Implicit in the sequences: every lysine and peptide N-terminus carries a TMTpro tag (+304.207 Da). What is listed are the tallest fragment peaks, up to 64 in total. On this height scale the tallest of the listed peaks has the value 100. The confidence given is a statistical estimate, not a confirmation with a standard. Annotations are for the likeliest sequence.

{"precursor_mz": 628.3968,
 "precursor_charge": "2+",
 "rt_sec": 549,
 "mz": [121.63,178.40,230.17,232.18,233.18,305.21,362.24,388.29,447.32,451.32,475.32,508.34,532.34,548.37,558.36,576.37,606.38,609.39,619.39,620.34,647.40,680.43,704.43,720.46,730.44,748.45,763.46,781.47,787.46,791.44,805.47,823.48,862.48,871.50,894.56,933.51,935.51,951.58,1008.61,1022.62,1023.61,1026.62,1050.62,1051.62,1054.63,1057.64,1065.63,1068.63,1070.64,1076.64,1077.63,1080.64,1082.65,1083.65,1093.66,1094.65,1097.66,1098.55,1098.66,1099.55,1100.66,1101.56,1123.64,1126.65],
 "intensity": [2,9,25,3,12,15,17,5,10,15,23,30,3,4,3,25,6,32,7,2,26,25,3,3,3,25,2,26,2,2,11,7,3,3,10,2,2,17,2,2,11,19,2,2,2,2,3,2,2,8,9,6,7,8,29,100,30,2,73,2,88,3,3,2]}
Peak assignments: 451.32 = y1 | 508.34 = y2 | 609.39 = y3 | 680.43 = y4 | 781.47 = y5 | 894.56 = y6 | 362.24 = b1 | 475.32 = b2 | 576.37 = b3 | 647.40 = b4 | 748.45 = b5 | 805.47 = b6 | 763.46 = y5-H2O | 558.36 = b3-H2O | 730.44 = b5-H2O | 787.46 = b6-H2O | 447.32 = a2 | 548.37 = a3 | 720.46 = a5 | 619.39 = prec-H2O 2+ | 305.21 = intact tag
Ranked matches:
  GLTATGK (very strong)
PTMs: only the fixed ones
Monoisotopic mass: 1254.7793 Da
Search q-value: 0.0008

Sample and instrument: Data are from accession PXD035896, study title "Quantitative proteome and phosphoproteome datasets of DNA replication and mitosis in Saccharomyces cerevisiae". The material is from Saccharomyces cerevisiae. The study profiles proteome and phosphoproteome changes during S-phase progression and mitotic arrest in budding yeast. Triplicate cultures were synchronized in G1 with alpha factor and released into fresh medium (harvested at 30 and 40 min, early and late S-phase) or into nocodazole (harvested at 90 min, mitotic arrest). Samples were multiplexed with TMT isobaric tags. Cells harvested by centrifugation, rinsed with 20% TCA, digested, TMT-labelled and multiplexed; proteome and phosphopeptide-enriched fractions analysed on Orbitrap Fusion Lumos and Orbitrap Eclipse. Recorded for this sample: strain: W303; material: cells; genotype: wild type; medium: YEPD (yeast extract, peptone, glucose); method: TMT isobaric labelling. The protease used was trypsin. Frag. method: HCD.